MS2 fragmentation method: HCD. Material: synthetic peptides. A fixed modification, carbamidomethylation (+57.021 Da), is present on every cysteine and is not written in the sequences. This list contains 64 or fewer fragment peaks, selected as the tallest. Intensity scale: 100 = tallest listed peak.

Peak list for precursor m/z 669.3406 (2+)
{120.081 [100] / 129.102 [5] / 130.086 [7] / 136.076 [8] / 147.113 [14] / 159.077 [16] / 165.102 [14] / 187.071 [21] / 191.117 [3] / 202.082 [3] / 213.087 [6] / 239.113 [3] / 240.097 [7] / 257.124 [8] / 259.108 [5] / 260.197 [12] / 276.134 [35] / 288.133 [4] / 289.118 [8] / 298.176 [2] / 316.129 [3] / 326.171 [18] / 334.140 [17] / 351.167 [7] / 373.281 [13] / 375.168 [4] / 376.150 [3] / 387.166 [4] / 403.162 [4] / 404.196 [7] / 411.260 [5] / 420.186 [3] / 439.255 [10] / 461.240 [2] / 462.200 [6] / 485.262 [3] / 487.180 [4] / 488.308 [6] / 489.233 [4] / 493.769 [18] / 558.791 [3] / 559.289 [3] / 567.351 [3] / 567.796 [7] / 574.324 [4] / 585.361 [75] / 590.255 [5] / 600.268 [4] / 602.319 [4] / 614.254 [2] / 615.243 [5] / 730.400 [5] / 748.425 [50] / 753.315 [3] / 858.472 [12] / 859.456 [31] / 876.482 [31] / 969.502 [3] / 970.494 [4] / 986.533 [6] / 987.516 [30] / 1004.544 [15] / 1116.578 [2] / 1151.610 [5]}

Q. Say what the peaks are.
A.
- 147.113: y1 +K
- 260.197: y2 +L
- 373.281: y3 +L
- 488.308: y4 +D
- 585.361: y5 +P
- 748.425: y6 +Y
- 876.482: y7 +Q
- 1004.544: y8 +Q
- 1151.610: y9 +F
- 187.071: b2 +DA
- 334.140: b3 +F
- 462.200: b4 +Q
- 590.255: b5 +Q
- 753.315: b6 +Y
- 129.102: y1-H2O
- 130.086: y1-NH3
- 567.351: y5-H2O
- 858.472: y7-H2O
- 859.456: y7-NH3
- 986.533: y8-H2O
- 987.516: y8-NH3
- 493.769: y8-H2O++
- 567.796: y9-NH3++
- 316.129: b3-H2O
- 159.077: a2
- 213.087: int(PD)
- 257.124: int(QQ)
- 276.134: int(FQ)
- 326.171: int(PDL)
- 376.150: int(YPD)
- 404.196: int(FQQ)
- 420.186: int(QQY)
- 439.255: int(PDLL)
- 489.233: int(YPDL)
- 120.081: F immonium
- 136.076: Y immonium

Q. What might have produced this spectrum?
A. DAFQQYPDLLK (near certain, 99%)